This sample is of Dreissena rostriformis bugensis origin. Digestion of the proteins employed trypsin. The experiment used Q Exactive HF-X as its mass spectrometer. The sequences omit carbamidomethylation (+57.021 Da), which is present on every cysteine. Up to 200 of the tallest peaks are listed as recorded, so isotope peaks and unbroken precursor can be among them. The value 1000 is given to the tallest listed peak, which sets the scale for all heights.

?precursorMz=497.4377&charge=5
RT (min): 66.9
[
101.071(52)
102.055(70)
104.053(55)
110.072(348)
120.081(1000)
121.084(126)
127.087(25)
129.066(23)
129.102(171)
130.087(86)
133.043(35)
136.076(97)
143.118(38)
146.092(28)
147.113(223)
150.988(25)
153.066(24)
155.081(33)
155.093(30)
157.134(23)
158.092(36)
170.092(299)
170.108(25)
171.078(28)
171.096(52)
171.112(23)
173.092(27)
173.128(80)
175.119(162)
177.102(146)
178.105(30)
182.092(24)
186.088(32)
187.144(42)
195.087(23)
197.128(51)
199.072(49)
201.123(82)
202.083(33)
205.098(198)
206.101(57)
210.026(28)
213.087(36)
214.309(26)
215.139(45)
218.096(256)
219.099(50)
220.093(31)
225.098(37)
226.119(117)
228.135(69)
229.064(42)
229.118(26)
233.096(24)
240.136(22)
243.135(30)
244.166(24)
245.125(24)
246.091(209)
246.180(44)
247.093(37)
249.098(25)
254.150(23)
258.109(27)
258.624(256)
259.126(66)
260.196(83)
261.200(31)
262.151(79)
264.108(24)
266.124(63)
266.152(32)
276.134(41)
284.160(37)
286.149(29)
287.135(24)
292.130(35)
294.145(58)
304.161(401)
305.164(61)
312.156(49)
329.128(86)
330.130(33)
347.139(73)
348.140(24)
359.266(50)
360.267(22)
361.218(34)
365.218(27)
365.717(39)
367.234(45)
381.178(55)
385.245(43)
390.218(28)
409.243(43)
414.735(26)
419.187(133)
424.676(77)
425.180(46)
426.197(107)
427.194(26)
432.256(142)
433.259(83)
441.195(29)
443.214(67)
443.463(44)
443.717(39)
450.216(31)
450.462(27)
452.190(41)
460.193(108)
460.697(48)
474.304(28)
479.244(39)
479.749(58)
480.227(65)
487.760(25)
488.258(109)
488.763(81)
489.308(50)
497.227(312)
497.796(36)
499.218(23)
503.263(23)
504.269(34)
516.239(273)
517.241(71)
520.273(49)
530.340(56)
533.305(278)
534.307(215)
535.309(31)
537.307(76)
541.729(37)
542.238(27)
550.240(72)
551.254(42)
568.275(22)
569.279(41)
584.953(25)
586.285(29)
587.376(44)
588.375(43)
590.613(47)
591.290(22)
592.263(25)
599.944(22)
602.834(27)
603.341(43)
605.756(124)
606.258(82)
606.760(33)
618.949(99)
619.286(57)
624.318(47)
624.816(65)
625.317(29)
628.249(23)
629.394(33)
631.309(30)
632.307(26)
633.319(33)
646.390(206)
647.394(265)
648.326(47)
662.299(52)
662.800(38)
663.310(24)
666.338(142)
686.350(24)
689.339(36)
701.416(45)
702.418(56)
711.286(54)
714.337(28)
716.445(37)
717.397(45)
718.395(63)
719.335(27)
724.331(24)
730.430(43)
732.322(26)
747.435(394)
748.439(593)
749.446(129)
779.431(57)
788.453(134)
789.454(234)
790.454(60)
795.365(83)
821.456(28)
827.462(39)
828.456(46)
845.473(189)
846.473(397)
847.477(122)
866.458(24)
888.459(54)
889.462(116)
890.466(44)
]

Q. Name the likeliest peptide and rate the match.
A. HQADVCHAYQILHSHGIPDER (99%)

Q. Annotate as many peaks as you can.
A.
* 101.071 = immonium Q
* 102.055 = immonium E
* 110.072 = immonium H
* 133.043 = immonium C(cam)
* 136.076 = immonium Y
* 158.092 = y1-NH3
* 175.119 = y1
* 249.098 = b2-NH3
* 258.624 = y4++
* 259.126 = y4++ isotope
* 266.124 = b2
* 276.134 = b5++
* 286.149 = y2-H2O
* 287.135 = y2-NH3
* 304.161 = y2
* 305.164 = y2 isotope
* 347.139 = b6-H2O++
* 419.187 = y3
* 424.676 = b7++
* 425.180 = b7++ isotope
* 452.190 = b4
* 460.193 = b8++
* 460.697 = b8++ isotope
* 499.218 = y4-NH3
* 516.239 = y4
* 517.241 = y4 isotope
* 541.729 = b9++
* 551.254 = b5
* 599.944 = b15+++
* 605.756 = b10++
* 606.258 = b10++ isotope
* 606.760 = b10++ 2nd isotope
* 618.949 = b16+++
* 619.286 = b16+++ isotope
* 662.299 = b11++
* 662.800 = b11++ isotope
* 686.350 = y6
* 711.286 = b6

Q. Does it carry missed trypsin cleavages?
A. Missed sites: 0.

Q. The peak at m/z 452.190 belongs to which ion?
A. The annotation at m/z 452.190 is b4, which stands for the first 4 residues (HQAD), charge 1+.